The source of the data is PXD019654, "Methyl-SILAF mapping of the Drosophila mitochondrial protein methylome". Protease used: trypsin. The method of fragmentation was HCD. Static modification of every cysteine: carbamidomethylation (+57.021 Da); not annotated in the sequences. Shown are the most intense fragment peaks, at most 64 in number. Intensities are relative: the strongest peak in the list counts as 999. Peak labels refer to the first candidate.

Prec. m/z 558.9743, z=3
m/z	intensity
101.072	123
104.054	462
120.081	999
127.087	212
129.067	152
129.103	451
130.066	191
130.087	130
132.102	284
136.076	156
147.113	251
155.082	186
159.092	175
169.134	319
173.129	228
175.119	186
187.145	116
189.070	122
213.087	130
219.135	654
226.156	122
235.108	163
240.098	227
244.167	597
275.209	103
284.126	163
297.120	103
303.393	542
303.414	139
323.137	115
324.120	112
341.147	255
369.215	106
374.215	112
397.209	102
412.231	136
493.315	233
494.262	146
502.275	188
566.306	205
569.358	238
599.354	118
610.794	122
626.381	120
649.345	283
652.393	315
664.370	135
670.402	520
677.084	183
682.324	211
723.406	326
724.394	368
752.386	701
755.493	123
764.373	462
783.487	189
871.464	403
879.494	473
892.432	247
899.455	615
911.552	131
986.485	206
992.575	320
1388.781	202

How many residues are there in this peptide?
A total of 13 residues.

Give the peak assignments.
- 120.081: imm. F
- 670.402: b5
- 764.373: y6
- 652.393: b5-H2O
- 649.345: y5
- 892.432: y7
- 569.358: b4
- 127.087: b2-NH3 2+
- 783.487: b6
- 502.275: y4
- 175.119: y1
- 159.092: imm. W
- 494.262: y8-H2O 2+
- 911.552: b7
- 101.072: imm. Q
- 755.493: a6
- 374.215: y3

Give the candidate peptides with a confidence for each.
RLWLTLQDFQQAR
Assignment confidence: 0.99
Next best: n/a

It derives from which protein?
leucine--tRNA ligase (LeuRS-m, Q9VZ82), residues 638 to 650.

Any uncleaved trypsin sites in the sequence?
n = 1; after R1.

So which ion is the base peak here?
Peak m/z 120.081 -> imm. F: the immonium ion of phenylalanine.

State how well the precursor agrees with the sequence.
The m/z should be 558.9740 in theory, so the error is +0.5 ppm.